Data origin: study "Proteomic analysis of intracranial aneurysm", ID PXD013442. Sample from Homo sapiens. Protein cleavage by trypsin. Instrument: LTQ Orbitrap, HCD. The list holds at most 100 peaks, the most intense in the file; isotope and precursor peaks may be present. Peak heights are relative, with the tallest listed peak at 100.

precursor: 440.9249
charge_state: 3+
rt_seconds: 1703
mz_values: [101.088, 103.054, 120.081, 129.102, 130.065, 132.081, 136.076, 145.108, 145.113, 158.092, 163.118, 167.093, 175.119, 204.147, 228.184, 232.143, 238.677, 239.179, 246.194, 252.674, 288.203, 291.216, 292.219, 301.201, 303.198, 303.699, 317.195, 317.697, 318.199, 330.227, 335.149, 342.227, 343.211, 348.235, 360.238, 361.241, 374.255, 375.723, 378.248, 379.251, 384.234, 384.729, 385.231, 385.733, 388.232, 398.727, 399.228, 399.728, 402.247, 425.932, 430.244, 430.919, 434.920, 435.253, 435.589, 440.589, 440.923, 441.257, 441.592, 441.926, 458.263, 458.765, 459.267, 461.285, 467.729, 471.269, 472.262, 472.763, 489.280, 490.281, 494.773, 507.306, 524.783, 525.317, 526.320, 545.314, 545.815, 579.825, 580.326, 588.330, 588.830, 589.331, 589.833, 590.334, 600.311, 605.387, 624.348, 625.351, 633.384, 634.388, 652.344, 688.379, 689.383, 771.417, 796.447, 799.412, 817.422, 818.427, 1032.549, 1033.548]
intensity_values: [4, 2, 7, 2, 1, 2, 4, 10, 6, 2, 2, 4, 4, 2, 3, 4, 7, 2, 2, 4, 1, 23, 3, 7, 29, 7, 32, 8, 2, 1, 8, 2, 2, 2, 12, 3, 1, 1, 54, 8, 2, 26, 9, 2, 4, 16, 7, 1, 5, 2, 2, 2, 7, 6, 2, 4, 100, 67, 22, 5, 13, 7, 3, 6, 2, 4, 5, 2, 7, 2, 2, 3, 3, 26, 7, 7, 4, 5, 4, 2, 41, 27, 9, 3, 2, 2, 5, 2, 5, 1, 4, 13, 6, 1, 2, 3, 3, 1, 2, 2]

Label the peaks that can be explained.
* 291.216 = y1
* 378.248 = y2
* 525.317 = y3
* 688.379 = y4
* 817.422 = y5
* 545.314 = y6^2
* 232.143 = b1
* 252.674 = b2^2
* 633.384 = b3
* 317.195 = b3^2
* 796.447 = b4
* 398.727 = b4^2
* 472.262 = b5^2
* 360.238 = y2-18
* 507.306 = y3-18
* 799.412 = y5-18
* 204.147 = a1
* 605.387 = a3
* 434.920 = precursor-18^3
* 440.923 = precursor^3
* 374.255 = int K(+144.10)E-28
* 402.247 = int K(+144.10)E
* 120.081 = imm. F
* 136.076 = imm. Y
* 292.219 = y1+i
* 317.697 = b3^2+i
* 318.199 = b3^2+2i
* 361.241 = y2-18+i
* 379.251 = y2+i
* 399.228 = b4^2+i
* 399.728 = b4^2+2i
* 435.253 = precursor-18^3+i
* 435.589 = precursor-18^3+2i
* 441.257 = precursor^3+i
* 441.592 = precursor^3+2i
* 441.926 = precursor^3+3i
* 472.763 = b5^2+i
* 526.320 = y3+i
* 545.815 = y6^2+i
* 634.388 = b3+i
* 689.383 = y4+i
* 818.427 = y5+i

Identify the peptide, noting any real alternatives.
(+144.10)-SK(+144.10)EYFSK(+144.10) (confidence 99%)

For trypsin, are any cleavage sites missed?
Missed after K2; count 1.

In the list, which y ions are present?
y1, y2, y3, y4, y5 and y6.

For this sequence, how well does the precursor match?
The expected m/z is 440.9223, making the error +5.9 ppm.

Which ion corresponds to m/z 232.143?
Assignment for m/z 232.143: b1, i.e. the first residue (S), charge 1+.